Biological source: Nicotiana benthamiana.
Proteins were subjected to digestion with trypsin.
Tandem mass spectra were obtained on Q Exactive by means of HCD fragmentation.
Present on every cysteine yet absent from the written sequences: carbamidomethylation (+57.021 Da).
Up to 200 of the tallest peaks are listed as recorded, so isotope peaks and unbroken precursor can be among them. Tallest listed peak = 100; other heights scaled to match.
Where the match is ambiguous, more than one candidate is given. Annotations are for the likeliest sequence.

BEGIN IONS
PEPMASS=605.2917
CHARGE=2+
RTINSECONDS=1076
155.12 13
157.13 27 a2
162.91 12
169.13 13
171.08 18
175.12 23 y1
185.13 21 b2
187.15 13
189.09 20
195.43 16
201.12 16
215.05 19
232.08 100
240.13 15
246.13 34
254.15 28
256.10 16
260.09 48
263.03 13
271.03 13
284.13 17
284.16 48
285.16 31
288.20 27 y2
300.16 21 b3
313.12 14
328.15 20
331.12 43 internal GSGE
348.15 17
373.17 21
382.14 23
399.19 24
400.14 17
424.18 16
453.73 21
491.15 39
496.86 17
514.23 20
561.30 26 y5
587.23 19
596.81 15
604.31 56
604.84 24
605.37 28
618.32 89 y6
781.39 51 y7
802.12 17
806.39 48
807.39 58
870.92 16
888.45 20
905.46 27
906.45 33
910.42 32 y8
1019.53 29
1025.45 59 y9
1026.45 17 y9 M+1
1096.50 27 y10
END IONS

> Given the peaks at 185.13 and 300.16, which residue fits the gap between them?
The spacing comes out at 115.03. That corresponds to aspartate (D), residue mass 115.03.

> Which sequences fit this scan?
1. LADEYGSGEIR, probability 0.85
2. LADEYGSGELR, probability 0.15
Leucine and isoleucine cannot be told apart here.

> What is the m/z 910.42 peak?
At m/z 910.42: y8, corresponding to the last 8 residues (EYGSGEIR), charge 1+.

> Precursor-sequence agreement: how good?
From the calculated m/z, 605.2909, an error of +1.3 ppm follows.